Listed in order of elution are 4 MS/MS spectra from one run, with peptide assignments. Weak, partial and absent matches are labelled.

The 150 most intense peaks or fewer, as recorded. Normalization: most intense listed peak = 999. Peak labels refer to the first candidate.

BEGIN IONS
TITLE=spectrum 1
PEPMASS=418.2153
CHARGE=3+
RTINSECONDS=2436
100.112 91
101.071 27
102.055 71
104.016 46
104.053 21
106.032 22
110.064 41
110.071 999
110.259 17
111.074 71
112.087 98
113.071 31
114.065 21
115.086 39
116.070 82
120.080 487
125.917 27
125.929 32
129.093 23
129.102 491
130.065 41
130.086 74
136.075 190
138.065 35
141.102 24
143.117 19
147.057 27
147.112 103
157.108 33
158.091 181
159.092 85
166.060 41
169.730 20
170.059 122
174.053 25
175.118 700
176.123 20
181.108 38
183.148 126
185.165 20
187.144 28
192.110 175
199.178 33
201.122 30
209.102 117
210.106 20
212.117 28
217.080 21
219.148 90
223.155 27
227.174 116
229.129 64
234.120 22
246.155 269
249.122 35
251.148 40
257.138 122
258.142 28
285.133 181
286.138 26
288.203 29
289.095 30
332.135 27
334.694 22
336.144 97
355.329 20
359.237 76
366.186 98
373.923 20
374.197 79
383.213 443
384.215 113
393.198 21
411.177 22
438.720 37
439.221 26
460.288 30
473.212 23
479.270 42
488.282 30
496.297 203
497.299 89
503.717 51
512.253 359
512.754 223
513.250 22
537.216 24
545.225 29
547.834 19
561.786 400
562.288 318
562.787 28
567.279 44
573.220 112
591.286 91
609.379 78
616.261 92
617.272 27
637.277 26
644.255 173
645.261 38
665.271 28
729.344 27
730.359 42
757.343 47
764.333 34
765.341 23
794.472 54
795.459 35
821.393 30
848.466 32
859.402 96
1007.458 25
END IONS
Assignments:
- y1 +R, 175.118
- y2 +A, 246.155
- y3 +H, 383.213
- y3(2+), 192.110
- y4 +I, 496.297
- y5 +L, 609.379
- b2 +HF, 285.133
- b5 +C[Propionamide]GG, 573.220
- b6 +A, 644.255
- b7 +L, 757.343
- y1-18, 157.108
- y1-17, 158.091
- y2-17, 229.129
- y3-17, 366.186
- y4-17, 479.270
- a2, 257.138
- a5, 545.225
- a6, 616.261
- a7, 729.344
- internal-HA-28, 181.108
- internal-LI-28, 199.178
- internal-HA, 209.102
- internal-IH-28, 223.155
- internal-LI, 227.174
- internal-IH, 251.148
- internal-C[Propionamide]GG, 289.095
- imm(H), 110.071
- imm(R-17), 112.087
- imm(F), 120.080
- imm(H) 13C, 111.074
- y1 13C, 176.123
- internal-HA 13C, 210.106
- a2 13C, 258.142
- b2 13C, 286.138
- y3 13C, 384.215
- y4 13C, 497.299
- b6 13C, 645.261
Peptide candidates: {"HFC[Propionamide]GGALIHAR": "medium, 75%", "another sequence or form": "very low, 25%"}
Observed mass: 1251.624 Da

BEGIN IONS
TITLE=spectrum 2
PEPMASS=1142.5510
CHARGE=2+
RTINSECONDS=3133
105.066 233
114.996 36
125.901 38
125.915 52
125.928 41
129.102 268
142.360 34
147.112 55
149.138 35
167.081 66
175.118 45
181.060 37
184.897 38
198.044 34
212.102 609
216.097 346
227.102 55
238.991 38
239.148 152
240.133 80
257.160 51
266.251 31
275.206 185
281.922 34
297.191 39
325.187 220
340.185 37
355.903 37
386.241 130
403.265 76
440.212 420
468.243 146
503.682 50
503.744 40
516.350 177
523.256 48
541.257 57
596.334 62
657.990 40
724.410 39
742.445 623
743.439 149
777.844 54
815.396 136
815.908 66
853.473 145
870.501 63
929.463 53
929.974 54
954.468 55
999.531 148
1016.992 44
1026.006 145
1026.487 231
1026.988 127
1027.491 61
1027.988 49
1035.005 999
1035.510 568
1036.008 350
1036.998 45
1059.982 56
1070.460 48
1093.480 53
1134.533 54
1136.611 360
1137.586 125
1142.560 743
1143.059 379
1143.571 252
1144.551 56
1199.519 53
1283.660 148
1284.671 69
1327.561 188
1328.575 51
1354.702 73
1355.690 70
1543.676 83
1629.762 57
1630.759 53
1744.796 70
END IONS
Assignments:
- y1 +K, 147.112
- y2 +K, 275.206
- y3 +Q, 403.265
- y4 +L, 516.350
- y6 +PE, 742.445
- y7 +Q, 870.501
- y8 +E, 999.531
- y9 +H, 1136.611
- y10 +F, 1283.660
- y11 +A, 1354.702
- y13(2+) +TC[Propionamide], 815.396
- y14 +D, 1744.796
- y15(2+) +L, 929.463
- y17(2+) +PN, 1035.005
- b2 +SQ, 216.097
- y1-18, 129.102
- y3-17, 386.241
- y7-17, 853.473
- y17-18(2+), 1026.006
- y17-17(2+), 1026.487
- b5-17, 523.256
- internal-PN, 212.102
- internal-PE, 227.102
- internal-QK, 257.160
- internal-PNL, 325.187
- internal-PEL, 340.185
- internal-PNLD, 440.212
- internal-QPEL, 468.243
- internal-PNLDT, 541.257
- internal-PELQK, 596.334
- y17-17(2+) 13C, 1026.988
- y17-17(2+) 13C2, 1027.491
- y17-17(2+) 13C3, 1027.988
- y17(2+) 13C, 1035.510
- y17(2+) 13C2, 1036.008
- y10 13C, 1284.671
Peptide candidates: {"SQPNLDTC[Propionamide]AFHEQPELQKK": "medium, 75%", "another sequence or form": "very low, 25%"}
Observed mass: 2283.087 Da

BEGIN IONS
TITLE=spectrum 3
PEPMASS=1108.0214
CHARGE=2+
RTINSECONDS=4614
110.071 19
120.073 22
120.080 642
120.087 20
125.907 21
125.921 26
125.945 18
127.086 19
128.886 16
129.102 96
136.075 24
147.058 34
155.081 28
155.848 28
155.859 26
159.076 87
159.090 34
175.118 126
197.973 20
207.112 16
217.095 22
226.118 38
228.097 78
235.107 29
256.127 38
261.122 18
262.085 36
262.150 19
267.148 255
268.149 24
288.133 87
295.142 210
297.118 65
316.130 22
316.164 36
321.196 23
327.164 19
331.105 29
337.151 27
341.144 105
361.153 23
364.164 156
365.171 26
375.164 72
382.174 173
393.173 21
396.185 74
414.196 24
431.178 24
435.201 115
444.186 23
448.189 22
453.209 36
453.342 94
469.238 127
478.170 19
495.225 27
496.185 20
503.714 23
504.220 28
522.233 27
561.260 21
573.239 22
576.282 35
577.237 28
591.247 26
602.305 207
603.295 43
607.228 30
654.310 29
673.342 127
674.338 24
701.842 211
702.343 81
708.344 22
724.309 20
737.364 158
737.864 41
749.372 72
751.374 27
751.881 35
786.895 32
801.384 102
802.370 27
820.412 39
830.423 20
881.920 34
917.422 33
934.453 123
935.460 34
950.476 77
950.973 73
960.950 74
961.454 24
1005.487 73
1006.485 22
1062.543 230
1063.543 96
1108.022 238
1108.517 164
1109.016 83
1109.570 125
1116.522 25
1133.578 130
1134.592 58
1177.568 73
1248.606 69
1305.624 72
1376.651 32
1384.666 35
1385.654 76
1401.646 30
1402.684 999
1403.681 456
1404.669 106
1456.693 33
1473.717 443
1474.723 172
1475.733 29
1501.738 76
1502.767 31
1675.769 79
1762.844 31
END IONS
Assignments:
- y1 +R, 175.118
- y5, 602.305
- y6 +F, 749.372
- y8 +GQ, 934.453
- y9 +K, 1062.543
- y10 +D, 1177.568
- y11 +A, 1248.606
- y12 +G, 1305.624
- y13 +P, 1402.684
- y13(2+), 701.842
- y14 +V, 1501.738
- y14(2+), 751.374
- y15 +C[Propionamide], 1675.769
- y16 +S, 1762.844
- y16(2+), 881.920
- y17(2+) +A, 917.422
- y18(2+) +S, 960.950
- b2 +FF, 295.142
- b3 +S, 382.174
- b4 +A, 453.209
- y13-18, 1384.666
- y13-17, 1385.654
- b3-18, 364.164
- b4-18, 435.201
- b5-18, 522.233
- a2, 267.148
- precursor(2+), 1108.022
- internal-PG-28, 127.086
- internal-PG, 155.081
- internal-SA, 159.076
- internal-FS-28, 207.112
- internal-FS-18, 217.095
- internal-PGA, 226.118
- internal-FS, 235.107
- internal-SC[Propionamide], 262.085
- internal-PGAD, 341.144
- internal-SC[Propionamide]V, 361.153
- internal-FSAS, 393.173
- internal-PGADK, 469.238
- imm(F), 120.080
- a2 13C, 268.149
- b3-18 13C, 365.171
- y13(2+) 13C, 702.343
- y14(2+) 13C, 751.881
- y8 13C, 935.460
- y18(2+) 13C, 961.454
- y9 13C, 1063.543
- precursor(2+) 13C, 1108.517
- precursor(2+) 13C2, 1109.016
- y13 13C, 1403.681
Peptide candidates: {"FFSASC[Propionamide]VPGADKGQFPNLCR": "medium, 75%", "another sequence or form": "very low, 25%"}
Observed mass: 2214.028 Da

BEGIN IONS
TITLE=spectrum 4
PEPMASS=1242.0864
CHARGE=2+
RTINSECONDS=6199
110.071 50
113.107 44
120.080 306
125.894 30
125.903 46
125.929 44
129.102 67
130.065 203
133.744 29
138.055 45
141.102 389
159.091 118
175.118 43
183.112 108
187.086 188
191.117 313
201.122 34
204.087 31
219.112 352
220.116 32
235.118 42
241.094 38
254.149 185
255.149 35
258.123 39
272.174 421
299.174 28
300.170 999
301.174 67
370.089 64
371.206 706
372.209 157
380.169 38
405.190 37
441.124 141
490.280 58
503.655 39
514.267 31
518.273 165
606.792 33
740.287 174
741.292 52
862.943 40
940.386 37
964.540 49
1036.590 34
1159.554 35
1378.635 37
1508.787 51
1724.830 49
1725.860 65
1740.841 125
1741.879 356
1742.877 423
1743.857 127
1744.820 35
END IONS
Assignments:
- y1 +R, 175.118
- y2 +P, 272.174
- b2 +WI, 300.170
- y2-17, 255.149
- y16-18, 1740.841
- imm(W), 159.091
- b2 13C, 301.174
Peptide candidates: {"WIDGPPGSVMGRAEEDASPAWPR as its M+2 isotope": "low, 45%", "another sequence or form": "low, 55%"}
Observed mass: 2482.158 Da (M+2 peak)

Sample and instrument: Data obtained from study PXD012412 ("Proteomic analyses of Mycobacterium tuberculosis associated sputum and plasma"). Species listed for the study: Mycobacterium tuberculosis and Homo sapiens. The sample: extract: FASP tryptic digest. Protein digestion was performed with trypsin. Peptides were fragmented with HCD and the spectra were recorded on Q Exactive.